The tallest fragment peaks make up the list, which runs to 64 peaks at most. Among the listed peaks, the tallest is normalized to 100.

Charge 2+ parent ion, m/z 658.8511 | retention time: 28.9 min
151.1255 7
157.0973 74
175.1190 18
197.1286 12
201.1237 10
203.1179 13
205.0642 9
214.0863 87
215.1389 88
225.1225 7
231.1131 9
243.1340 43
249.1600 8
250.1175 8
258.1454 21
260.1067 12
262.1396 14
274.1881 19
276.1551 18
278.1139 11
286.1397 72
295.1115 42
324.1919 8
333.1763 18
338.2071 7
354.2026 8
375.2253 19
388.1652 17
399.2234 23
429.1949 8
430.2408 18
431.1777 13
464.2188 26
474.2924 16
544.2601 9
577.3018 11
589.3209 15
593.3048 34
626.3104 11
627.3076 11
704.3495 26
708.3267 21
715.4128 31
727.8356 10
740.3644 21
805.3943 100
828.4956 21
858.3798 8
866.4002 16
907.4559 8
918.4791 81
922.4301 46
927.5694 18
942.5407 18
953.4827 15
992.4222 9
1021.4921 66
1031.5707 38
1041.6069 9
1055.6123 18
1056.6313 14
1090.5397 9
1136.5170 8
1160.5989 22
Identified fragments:
mz,ion
805.39,y7
918.48,y8
157.10,b2
286.14,b3
1031.57,y9
704.35,y6
399.22,b4
1160.60,y10
258.15,a3
375.23,y3
276.16,y2
474.29,y4
589.32,y5
431.18,int(TDDV)
429.19,int(DDVV)
Shortlist:
  GVELLTDDVVEK 99%
Modifications: none
Precursor error: +0.4 ppm
Cleavages seen: 9 of 11
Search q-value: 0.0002
Residues the ladder does not order: G1-V2, E11-K12
Probable co-eluting peptide: LEYNYNSHNVYIMADK (3+, m/z 658.64): b2 243.13, y2 262.14, y3 333.18, y4 464.22, y5 577.30, y6 740.36, y8 953.48, y9 1090.54

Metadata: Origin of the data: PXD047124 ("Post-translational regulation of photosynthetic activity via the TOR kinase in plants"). Sample origin: Nicotiana benthamiana. Experimental condition: material: leaf; treatment: biotin labelling; extract: streptavidin enrichment of biotinylated proteins. Enzymatic digestion was performed using trypsin. Mass spectrometer: Q Exactive. Fragmentation method: HCD.